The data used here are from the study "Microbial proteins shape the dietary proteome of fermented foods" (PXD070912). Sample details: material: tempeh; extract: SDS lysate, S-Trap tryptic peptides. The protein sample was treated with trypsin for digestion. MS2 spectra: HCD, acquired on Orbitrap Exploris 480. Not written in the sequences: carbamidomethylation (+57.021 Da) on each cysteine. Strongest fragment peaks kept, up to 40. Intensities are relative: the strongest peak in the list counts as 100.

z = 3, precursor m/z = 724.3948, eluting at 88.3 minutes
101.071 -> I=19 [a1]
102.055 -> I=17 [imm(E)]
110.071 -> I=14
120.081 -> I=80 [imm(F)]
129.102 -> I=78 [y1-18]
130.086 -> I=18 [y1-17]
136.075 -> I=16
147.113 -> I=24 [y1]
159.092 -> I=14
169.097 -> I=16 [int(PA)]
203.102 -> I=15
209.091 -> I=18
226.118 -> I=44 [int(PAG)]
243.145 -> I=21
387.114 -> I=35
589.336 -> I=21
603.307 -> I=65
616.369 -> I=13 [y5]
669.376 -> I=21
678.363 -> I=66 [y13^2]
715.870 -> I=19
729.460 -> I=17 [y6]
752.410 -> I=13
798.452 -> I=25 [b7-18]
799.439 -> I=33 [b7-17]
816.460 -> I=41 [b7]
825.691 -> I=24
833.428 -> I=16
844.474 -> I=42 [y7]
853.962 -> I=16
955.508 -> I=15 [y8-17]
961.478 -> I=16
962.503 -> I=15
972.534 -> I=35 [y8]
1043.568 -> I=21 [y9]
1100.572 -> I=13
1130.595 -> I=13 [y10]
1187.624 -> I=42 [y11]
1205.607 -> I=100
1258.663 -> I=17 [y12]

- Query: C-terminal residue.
  K = lysine.

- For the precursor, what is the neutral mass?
  First m/z − 1.00728, then × 3: 2170.163 Da.

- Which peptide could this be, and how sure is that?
  QVKELAFPAGSAQDIENLIK
Match probability: 99%
Close rivals: none close

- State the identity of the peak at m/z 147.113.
  At m/z 147.113: y1, corresponding to the last residue (K), charge 1+.